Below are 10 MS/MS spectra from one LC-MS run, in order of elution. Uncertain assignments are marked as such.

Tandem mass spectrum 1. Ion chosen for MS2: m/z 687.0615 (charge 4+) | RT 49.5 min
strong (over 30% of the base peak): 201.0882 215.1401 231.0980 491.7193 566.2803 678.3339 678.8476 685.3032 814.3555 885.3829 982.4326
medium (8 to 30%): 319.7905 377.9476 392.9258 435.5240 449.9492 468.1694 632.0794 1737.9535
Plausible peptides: {"AEETEQMIEKETSKEPAEGGDGSHR": 0.60}
Labelled peaks: 201.0882 [b2], 491.7193 [y10++], 685.3032 [y7], 814.3555 [y8], 885.3829 [y9], 982.4326 [y10]

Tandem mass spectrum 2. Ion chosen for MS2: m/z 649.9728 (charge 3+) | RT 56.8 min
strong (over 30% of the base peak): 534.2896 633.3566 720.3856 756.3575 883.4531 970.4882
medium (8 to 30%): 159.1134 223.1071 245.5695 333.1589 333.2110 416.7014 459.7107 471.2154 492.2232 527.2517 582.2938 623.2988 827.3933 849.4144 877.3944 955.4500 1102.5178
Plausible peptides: {"EDKHFGYTSYSVSNSVK": 0.90}
Labelled peaks: 333.2110 [y3], 492.2232 [b4-H2O], 534.2896 [y5], 633.3566 [y6], 720.3856 [y7], 877.3944 [b7], 883.4531 [y8], 970.4882 [y9]

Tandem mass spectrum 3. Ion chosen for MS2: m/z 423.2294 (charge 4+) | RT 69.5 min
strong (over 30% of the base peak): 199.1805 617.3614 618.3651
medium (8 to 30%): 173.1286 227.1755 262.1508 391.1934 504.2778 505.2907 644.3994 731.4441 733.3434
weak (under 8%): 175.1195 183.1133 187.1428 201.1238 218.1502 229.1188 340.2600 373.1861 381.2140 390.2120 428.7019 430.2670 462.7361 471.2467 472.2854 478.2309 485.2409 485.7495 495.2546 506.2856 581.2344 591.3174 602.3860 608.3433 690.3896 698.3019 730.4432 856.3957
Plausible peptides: {"FKAEHDQLLLNYAK": 0.90}
Labelled peaks: 201.1238 [y2-NH3], 218.1502 [y2], 381.2140 [y3], 428.7019 [b7++], 478.2309 [y4-NH3], 485.2409 [b8++], 495.2546 [y4], 591.3174 [y5-NH3], 608.3433 [y5], 856.3957 [b7]

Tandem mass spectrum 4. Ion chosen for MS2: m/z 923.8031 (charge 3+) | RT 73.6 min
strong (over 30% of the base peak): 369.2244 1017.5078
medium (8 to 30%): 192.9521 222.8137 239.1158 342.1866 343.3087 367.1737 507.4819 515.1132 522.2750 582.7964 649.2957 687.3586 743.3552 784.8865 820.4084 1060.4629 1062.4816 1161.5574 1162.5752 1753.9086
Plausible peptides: {"THQKPIIQSEYGADAIPGIHEDPPR": 0.90}
Labelled peaks: 239.1158 [b2], 367.1737 [b3], 369.2244 [y3], 649.2957 [int(PGIHED)], 784.8865 [b14++], 820.4084 [b15++], 1017.5078 [y9]

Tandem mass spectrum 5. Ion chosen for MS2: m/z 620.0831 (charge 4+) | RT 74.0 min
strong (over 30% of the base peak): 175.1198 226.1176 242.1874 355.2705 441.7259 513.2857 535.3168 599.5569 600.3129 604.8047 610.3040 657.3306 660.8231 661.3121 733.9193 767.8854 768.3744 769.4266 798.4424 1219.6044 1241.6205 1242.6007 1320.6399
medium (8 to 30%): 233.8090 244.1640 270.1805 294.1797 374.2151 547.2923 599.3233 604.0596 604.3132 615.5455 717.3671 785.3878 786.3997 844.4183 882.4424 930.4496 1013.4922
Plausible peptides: {"LKLPTLGTGSRGEGVEPQGPEAQR": 0.90}
Labelled peaks: 175.1198 [y1], 242.1874 [b2], 355.2705 [b3], 374.2151 [y3], 441.7259 [y8++], 600.3129 [y5], 657.3306 [y6], 733.9193 [b15++], 785.3878 [y7], 798.4424 [b16++], 882.4424 [y8], 1013.4922 [y20++]

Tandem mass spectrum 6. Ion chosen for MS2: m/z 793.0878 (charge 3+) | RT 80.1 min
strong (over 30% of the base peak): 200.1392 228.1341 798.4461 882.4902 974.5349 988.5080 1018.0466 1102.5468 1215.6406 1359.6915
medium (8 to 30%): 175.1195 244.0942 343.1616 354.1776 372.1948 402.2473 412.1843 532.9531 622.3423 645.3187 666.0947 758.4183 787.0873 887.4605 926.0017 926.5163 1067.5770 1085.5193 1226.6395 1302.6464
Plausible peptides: {"QDVSPSPAPALAPASTSVEQLRR": 0.90}
Labelled peaks: 175.1195 [y1], 244.0942 [b2], 343.1616 [b3], 412.1843 [b4-H2O], 622.3423 [y11++], 787.0873 [p-H2O+++], 798.4461 [y15++], 882.4902 [y17++], 926.0017 [y18++], 974.5349 [y19++], 1018.0466 [y20++], 1067.5770 [y21++], 1226.6395 [y11-NH3], 1302.6464 [b14]
Probably co-isolated: NLGSINTELQDVQR (2+, m/z 793.91): 228.1341 [b2], 402.2473 [y3], 758.4183 [y6], 887.4605 [y7], 988.5080 [y8], 1102.5468 [y9], 1359.6915 [y12]

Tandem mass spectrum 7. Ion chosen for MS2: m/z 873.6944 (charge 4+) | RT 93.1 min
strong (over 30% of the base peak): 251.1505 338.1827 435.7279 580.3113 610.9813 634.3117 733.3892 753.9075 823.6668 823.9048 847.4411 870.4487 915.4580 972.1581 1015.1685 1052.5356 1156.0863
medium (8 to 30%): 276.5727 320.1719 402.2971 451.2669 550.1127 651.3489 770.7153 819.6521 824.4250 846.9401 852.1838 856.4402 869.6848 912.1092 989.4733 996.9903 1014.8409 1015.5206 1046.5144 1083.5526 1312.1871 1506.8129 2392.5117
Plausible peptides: {"SLHLEASLDKELYYHGEPLNVNVHVTNNSAK": 0.90}
Labelled peaks: 251.1505 [int(LH)], 320.1719 [b3-H2O], 338.1827 [b3], 435.7279 [y8++], 451.2669 [b4], 580.3113 [b5], 634.3117 [y6], 651.3489 [b6], 733.3892 [y7], 753.9075 [y14++], 770.7153 [b20+++], 823.6668 [y29++++], 846.9401 [y16++], 847.4411 [y16++ isotope], 870.4487 [y8], 915.4580 [y17++], 996.9903 [y18++], 1083.5526 [y10], 1506.8129 [y14]

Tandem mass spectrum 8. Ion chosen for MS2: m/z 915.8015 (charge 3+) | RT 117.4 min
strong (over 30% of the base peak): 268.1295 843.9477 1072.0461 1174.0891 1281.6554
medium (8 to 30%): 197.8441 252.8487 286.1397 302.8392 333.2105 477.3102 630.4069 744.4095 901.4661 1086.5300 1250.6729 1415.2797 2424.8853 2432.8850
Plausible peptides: {"SPTIGFNNLDEAHVDRYADALLSVK": 0.90}
Labelled peaks: 268.1295 [b3-H2O], 286.1397 [b3], 333.2105 [y3], 630.4069 [y6], 843.9477 [y15++], 901.4661 [y16++], 1072.0461 [y19++], 1174.0891 [y21++], 1250.6729 [y11]

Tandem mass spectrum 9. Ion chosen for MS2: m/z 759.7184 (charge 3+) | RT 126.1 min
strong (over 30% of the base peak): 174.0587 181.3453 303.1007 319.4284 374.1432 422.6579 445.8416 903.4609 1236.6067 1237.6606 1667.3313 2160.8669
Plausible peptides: {"[Acetyl]-MEAVLNELVSVEDLKNFER": 0.60}
Labelled peaks: 174.0587 [b1], 303.1007 [b2], 374.1432 [b3], 903.4609 [y7-H2O], 1236.6067 [y10]

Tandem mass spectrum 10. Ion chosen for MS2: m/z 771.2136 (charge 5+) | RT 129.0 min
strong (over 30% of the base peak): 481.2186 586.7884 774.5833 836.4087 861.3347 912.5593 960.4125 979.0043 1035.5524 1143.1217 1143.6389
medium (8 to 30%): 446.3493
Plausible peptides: {"M[Oxidation]DQEAVGNVVLLALVTLISVVQNAFFAHKVEHESK": 0.60}
Labelled peaks: 836.4087 [y14++], 861.3347 [b8], 960.4125 [b9], 979.0043 [y17++], 1035.5524 [y18++]

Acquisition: The sample is from Mus musculus. Proteins were subjected to digestion with trypsin. Which instrument and fragmentation? Orbitrap Exploris 480 and HCD.